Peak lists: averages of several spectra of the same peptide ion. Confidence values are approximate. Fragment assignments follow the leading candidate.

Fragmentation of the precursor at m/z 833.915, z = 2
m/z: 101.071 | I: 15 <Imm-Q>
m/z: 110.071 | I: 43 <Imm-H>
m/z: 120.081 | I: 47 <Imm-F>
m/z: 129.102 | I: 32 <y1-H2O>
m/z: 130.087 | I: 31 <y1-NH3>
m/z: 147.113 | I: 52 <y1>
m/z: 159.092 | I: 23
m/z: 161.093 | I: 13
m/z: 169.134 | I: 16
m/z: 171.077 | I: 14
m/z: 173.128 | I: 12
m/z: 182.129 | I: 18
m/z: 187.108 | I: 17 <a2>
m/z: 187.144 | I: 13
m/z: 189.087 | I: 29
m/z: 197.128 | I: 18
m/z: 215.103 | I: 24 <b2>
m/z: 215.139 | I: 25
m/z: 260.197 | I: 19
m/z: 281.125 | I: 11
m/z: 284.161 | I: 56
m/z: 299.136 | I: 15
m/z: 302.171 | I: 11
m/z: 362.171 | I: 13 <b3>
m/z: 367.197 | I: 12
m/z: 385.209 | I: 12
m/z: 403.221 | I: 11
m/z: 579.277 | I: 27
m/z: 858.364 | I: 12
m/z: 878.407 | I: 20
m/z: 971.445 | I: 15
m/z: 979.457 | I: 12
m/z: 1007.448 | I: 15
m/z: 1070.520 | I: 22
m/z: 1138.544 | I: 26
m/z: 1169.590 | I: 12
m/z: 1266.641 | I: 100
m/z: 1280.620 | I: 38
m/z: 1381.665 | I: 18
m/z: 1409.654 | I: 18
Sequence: DVFVHF[Deamidated]SAIQGNGFK
Match confidence: 60%

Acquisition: Source organism: Escherichia coli. Fragmentation type: HCD.